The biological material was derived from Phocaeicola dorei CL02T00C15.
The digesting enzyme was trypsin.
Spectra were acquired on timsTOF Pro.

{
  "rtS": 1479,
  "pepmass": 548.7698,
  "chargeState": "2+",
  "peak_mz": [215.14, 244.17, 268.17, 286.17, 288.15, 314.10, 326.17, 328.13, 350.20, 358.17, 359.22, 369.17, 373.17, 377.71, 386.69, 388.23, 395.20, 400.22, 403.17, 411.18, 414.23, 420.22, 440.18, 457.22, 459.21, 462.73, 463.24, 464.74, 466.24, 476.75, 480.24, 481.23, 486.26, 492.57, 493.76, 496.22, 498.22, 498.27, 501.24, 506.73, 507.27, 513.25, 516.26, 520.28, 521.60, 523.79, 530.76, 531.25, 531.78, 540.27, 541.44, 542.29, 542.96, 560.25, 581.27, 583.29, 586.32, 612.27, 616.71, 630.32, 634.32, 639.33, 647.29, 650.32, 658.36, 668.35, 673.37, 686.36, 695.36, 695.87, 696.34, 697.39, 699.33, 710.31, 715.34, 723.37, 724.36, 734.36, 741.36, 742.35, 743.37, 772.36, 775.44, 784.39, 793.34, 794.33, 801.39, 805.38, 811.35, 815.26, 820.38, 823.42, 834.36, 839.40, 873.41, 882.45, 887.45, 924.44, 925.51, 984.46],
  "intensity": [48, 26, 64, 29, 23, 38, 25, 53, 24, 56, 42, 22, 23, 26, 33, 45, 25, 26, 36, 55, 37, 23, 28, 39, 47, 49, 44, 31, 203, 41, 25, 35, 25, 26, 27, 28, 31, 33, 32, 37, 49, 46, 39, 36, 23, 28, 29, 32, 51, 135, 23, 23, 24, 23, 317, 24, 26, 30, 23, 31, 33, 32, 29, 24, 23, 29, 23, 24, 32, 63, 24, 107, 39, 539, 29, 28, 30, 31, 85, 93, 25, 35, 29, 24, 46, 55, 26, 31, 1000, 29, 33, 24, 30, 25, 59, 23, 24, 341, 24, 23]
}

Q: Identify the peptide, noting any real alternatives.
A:
1. ATITEDYQR	very strong

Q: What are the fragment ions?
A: 811.35: y6; 710.31: y5; 924.44: y7; 581.27: y4; 466.24: y3; 268.17: b3-H2O; 794.33: y6-NH3; 462.73: y7++; 215.14: internal TI; 459.21: internal ITED; 513.25: y8++; 793.34: y6-H2O; 516.26: b5; 286.17: b3

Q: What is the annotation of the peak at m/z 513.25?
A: For m/z 513.25, the assignment is y8++: the last 8 residues (TITEDYQR), charge 2+.